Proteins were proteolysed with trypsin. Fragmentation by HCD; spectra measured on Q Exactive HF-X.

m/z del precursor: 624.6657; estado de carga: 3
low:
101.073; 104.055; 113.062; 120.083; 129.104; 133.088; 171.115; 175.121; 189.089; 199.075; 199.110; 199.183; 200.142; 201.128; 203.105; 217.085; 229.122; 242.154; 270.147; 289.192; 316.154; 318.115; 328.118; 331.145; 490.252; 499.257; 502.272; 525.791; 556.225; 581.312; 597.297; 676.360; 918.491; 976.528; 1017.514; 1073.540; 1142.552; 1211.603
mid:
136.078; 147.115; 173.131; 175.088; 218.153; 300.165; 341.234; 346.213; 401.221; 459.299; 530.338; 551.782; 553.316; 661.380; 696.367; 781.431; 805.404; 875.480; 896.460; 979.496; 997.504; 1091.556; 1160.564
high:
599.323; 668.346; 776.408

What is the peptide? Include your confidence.
RIAPDDIDTVDMAIGAAK
Match confidence: near certain

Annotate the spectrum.
imm(M) at 104.055, y1-H2O+ at 129.104, y1+ at 147.115, int. IG at 171.115, int. DT-CO at 189.089, int. DT-H2O at 199.075, y2-H2O+ at 200.142, y2-NH3+ at 201.128, int. DT at 217.085, y2+ at 218.153, int. DI at 229.122, int. AIG at 242.154, y3+ at 289.192, int. DTV at 316.154, int. DMA at 318.115, int. PDD at 328.118, b3+ at 341.234, y4+ at 346.213, y5+ at 459.299, b9-H2O++ at 490.252, b9++ at 499.257, y6+ at 530.338, b5+ at 553.316, b11-H2O++ at 597.297, y7+ at 661.380, b6+ at 668.346, y8+ at 776.408, b7+ at 781.431, y9+ at 875.480, b8+ at 896.460, y10+ at 976.528, b9-H2O+ at 979.496, b9+ at 997.504, y11-H2O+ at 1073.540, y11+ at 1091.556, b11+ at 1211.603

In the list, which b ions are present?
b3, b5, b6, b7, b8, b9 and b11.

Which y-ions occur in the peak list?
y1, y2, y3, y4, y5, y6, y7, y8, y9, y10 and y11.

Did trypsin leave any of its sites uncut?
Number missed: 1, directly after R1.